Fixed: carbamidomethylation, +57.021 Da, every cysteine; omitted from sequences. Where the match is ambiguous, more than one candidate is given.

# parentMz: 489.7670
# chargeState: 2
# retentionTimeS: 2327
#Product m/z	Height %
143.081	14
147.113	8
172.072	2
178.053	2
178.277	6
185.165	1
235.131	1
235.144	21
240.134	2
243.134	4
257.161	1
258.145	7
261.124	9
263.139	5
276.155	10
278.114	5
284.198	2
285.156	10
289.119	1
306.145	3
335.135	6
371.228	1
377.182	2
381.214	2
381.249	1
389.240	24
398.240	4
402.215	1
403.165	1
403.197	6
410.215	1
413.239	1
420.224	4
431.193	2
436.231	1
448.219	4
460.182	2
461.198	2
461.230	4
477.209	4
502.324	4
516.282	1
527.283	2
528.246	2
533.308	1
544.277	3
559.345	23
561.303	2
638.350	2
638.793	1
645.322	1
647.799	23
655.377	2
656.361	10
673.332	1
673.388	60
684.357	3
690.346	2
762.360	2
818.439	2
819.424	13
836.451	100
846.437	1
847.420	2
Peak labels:
y1 +K	147.113
y2 +E	276.155
y3 +L	389.240
y4 +I	502.324
y5 +G	559.345
y6 +N	673.388
y7 +Y	836.451
b1 +[Carbamyl]-V	143.081
b2 +Y	306.145
b4 +NG	477.209
y2-H2O	258.145
y3-H2O	371.228
y6-H2O	655.377
y6-NH3	656.361
y7-H2O	818.439
y7-NH3	819.424
y7-NH3²⁺	410.215
b3-NH3	403.165
b4-NH3	460.182
int(NG)	172.072
int(LE)	243.134
int(YN)	278.114
int(GIL)	284.198
int(NGI)	285.156
int(YNG)	335.135
int(NGIL)	398.240
int(GILE)	413.239
int(YNGI)	448.219
Possible sequences:
1) [Carbamyl]-VYNGILEK, 0.75

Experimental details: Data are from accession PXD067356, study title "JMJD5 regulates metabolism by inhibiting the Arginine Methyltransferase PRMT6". The study's record names Homo sapiens and Mus musculus. Recorded for this sample: genotype: JMJD5 wild type. Enzymatic digestion was performed using trypsin. Measured on Orbitrap Fusion Lumos (HCD).